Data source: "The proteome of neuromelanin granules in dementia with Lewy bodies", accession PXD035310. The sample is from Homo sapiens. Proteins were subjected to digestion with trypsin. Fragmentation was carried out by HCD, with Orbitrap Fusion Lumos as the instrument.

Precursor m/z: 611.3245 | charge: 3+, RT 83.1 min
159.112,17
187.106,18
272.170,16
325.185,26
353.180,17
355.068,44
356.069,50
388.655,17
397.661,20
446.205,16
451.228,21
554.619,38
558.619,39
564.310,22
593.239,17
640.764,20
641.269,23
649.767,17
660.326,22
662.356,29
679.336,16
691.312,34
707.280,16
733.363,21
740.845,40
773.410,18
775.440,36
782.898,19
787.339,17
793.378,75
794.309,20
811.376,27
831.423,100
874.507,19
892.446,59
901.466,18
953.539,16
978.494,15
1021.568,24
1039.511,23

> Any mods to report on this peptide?
Yes. Reportable: carbamidomethylation on the N-terminus.

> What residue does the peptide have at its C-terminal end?
The residue is arginine (R).

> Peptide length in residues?
The peptide has 15 residues.

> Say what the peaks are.
272.17,y2
554.62,y14³⁺
641.27,int. PVDEEA
662.36,y5
733.36,y12²⁺
775.44,y6
782.90,y13²⁺
811.38,b7
831.42,y14²⁺
874.51,y7
1021.57,y8

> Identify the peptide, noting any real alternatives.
{"(+57.02)-IPVDEEAFVIDFKPR": 0.90}